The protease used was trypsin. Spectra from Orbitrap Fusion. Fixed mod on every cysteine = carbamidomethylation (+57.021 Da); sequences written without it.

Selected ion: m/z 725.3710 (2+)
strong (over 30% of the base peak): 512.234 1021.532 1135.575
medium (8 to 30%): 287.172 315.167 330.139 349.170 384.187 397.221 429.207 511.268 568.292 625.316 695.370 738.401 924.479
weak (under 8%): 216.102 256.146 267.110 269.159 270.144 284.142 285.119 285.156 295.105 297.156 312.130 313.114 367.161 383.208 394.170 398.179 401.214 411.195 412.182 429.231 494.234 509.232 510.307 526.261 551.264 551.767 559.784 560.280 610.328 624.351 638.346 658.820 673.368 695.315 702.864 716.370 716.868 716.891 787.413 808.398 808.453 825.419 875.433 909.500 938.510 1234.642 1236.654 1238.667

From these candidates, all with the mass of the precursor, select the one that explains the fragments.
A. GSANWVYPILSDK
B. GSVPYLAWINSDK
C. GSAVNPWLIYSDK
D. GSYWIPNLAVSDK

C fits best.

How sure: 0.99
Peaks accounted for: [(349.170, "y3"), (512.234, "y4"), (625.316, "y5"), (738.401, "y6"), (924.479, "y7"), (1021.532, "y8"), (511.268, "y8++"), (1135.575, "y9"), (568.292, "y9++"), (1234.642, "y10"), (315.167, "b4"), (429.207, "b5"), (526.261, "b6"), (825.419, "b8"), (938.510, "b9"), (559.784, "y9-NH3++"), (297.156, "b4-H2O"), (411.195, "b5-H2O"), (412.182, "b5-NH3"), (509.232, "b6-NH3"), (695.315, "b7-NH3"), (808.398, "b8-NH3"), (287.172, "a4"), (401.214, "a5"), (716.370, "parent-H2O++"), (285.156, "internal AVN"), (397.221, "internal PWL"), (398.179, "internal NPW"), (510.307, "internal PWLI"), (673.368, "internal PWLIY")]